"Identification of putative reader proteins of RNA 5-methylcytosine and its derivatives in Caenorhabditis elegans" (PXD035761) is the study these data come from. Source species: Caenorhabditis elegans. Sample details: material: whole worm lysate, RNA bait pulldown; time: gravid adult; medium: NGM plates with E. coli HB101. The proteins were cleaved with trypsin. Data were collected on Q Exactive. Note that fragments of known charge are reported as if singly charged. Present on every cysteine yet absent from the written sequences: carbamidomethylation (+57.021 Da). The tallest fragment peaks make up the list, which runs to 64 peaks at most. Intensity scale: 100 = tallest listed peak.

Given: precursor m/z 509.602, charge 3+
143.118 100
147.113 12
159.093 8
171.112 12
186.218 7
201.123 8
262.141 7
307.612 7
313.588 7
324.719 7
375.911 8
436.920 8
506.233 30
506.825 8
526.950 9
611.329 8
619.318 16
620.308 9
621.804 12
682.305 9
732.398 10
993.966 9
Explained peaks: 147.113 y1, 262.141 y2, 506.233 b4, 619.318 b5, 682.305 y6, 732.398 b6
Matches:
1. RSFDILIYAADDK	confident, 99%
Monoisotopic mass: 1525.7777 Da
Cleavages seen: 6 of 12
Source protein: Galectin (C53D6.7, Q18813)
Observed mass: 1525.784 Da